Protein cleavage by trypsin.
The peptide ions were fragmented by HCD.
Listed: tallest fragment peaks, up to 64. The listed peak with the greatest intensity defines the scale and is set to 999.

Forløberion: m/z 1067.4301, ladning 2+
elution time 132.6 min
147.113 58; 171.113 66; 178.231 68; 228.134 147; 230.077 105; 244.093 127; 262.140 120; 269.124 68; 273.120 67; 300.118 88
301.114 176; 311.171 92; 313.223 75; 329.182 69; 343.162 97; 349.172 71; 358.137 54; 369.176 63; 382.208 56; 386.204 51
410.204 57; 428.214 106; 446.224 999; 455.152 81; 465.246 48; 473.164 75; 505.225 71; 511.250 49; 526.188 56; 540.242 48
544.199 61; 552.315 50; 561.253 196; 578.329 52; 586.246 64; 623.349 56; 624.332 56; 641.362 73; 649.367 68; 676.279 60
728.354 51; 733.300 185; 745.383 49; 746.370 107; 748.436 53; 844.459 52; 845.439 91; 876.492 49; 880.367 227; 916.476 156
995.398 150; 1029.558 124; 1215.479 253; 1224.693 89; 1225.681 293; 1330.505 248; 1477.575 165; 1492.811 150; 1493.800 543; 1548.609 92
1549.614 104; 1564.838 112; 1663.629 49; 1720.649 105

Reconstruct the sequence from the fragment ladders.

Neutral mass 2132.846 Da (precursor m/z 1067.4301, 2+).

From the C-terminus, the y series, with water plus one proton (19.018) as its origin:
y1 147.113: +128.095 = K
y2 262.140: +115.027 = D
y3 349.172: +87.032 = S
y4 446.224: +97.052 = P
y5 561.253: +115.029 = D
y6 676.279: +115.026 = D
y7 733.300: +57.021 = G
y8 880.367: +147.067 = F
y9 995.398: +115.031 = D
y11 1215.479: +220.081 = possibly G + Y
y12 1330.505: +115.026 = D
y13 1477.575: +147.070 = F
y14 1548.609: +71.034 = A
y15 1663.629: +115.020 = D
y16 1720.649: +57.020 = G
Between the last y ion and the whole peptide (MH+): 413.20 = an open gap

The b series goes from the N-terminus, and its starting value is a proton (1.007):
b2 171.113: +170.106 = possibly A + V, or G + L/I
b3 228.134: +57.021 = G
b4 343.162: +115.028 = D
b(n) 586.246: +243.084 = possibly D + Q, or E + N, or G + W

Given the precursor mass, the b ion at 343.162 and the y ion at 1720.649 break bonds that are 71.05 apart: A

The steps fix [170.106]GDAGDAFD[220.081]DFGDDPSDK, where a mass stands for residues that they leave open.

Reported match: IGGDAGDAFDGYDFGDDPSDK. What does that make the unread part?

- IG: calculated 170.106, observed 170.106
- GY: calculated 220.085, observed 220.081
Its calculated mass is 2132.845 Da, and the precursor gives 2132.846.

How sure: near certain
Fragment annotation:
- 446.224: y4
- 1215.479: y11
- 1330.505: y12
- 880.367: y8
- 561.253: y5
- 733.300: y7
- 301.114: internal-GGDA
- 1477.575: y13
- 995.398: y9
- 228.134: b3
- 244.093: internal-GDA
- 262.140: y2
- 428.214: y4-H2O
- 230.077: internal-GGD
- 1720.649: y16
- 1549.614: y14 M+1
- 343.162: b4
- 1548.609: y14
- 300.118: internal-DPS
- 349.172: y3
- 171.113: b2
- 586.246: b7
- 676.279: y6
- 147.113: y1
- 1663.629: y15